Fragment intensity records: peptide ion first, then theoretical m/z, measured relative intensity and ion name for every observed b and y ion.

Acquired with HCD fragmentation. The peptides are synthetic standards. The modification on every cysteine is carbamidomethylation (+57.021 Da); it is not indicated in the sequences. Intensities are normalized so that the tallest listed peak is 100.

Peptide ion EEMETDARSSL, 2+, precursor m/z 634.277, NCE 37
533.30   100 y5
749.38   79 y7
878.42   58 y8
1009.46   46 y9
259.09   44 b2
648.33   40 y6
462.27   11 y4
132.10   6 y1
219.13   4 y2
1138.50   3 y10
390.13   2 b3
306.17   1 y3

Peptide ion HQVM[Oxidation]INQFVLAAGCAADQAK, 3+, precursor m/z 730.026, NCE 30
820.36   100 y8
507.74   89 b8++
557.28   81 b9++
891.40   72 y9
434.21   70 b7++
962.44   61 y10
867.41   60 b7
1014.48   51 b8
1075.52   51 y11
1113.55   43 b9
613.82   25 b10++
603.31   25 y6
147.11   22 y1
763.34   21 y7
532.27   20 y5
461.24   18 y4
512.23   16 b4
625.31   16 b5
1174.59   13 y12
370.18   13 b6++
649.34   7 b11++
346.21   7 y3
739.36   6 b6
218.15   6 y2
446.20   5 y9++
266.12   5 b2
382.17   4 y7++

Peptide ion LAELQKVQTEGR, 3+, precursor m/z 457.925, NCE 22
594.32   100 y10++
629.84   53 y11++
529.80   25 y9++
185.13   23 b2
473.26   11 y8++
314.17   7 b3
590.29   5 y5
409.23   5 y7++
462.23   4 y4
689.36   3 y6
817.45   2 y7
232.14   2 y2
427.26   1 b4
361.18   1 y3
555.31   1 b5
455.77   1 b8++
782.48   1 b7
391.74   1 b7++
683.41   1 b6
295.65   1 y5++
345.18   1 y6++
945.51   1 y8
231.62   1 y4++
342.21   1 b6++
175.12   1 y1

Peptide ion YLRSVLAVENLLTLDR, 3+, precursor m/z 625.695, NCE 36
617.36   100 y5
803.48   97 b7
504.28   75 y4
902.55   41 b8
175.12   39 y1
844.49   32 y7
1145.63   29 b10
732.44   29 b6
1031.59   28 b9
973.53   22 y8
730.45   20 y6
403.23   19 y3
619.36   17 b5
290.15   7 y2
629.86   5 b11++
433.26   5 b3
1072.60   4 y9
520.29   4 b4
516.30   3 b9++
451.78   3 b8++
402.24   2 b7++
1258.72   2 b11
277.15   1 b2
217.13   1 b3++
366.72   1 b6++
678.40   1 y12++